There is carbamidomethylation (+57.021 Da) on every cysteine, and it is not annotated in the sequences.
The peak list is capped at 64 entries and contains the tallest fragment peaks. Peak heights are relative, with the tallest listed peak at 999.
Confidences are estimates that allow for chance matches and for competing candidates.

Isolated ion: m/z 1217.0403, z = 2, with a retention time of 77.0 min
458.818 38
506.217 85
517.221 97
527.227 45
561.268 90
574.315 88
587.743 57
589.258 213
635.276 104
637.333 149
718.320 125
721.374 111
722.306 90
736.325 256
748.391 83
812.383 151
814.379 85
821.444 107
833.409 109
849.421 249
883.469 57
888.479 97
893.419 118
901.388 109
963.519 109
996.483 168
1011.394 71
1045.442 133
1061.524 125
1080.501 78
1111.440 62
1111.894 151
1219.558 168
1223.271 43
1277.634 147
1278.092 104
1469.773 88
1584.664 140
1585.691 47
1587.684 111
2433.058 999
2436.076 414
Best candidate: TIEMNFLPDVYVECETCQGK, 90%
Modifications: only the fixed ones | Explained intensity: 35% | Bond coverage: 5 of 19 | Measured neutral mass: 2432.066 Da | Order not shown by the fragments: T1-E3, M4-N5, P8-C14, E15-K20
Fragment assignments:
561.268 → a5
589.258 → b5
718.320 → b6-H2O
722.306 → y6
736.325 → b6
1045.442 → y17²⁺
1584.664 → y13
2433.058 → parent

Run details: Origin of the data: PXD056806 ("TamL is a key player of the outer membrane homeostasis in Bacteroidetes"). Derived from Flavobacterium johnsoniae. The sample: medium: CYE medium. Proteolysis was carried out with trypsin. Measured on timsTOF Pro.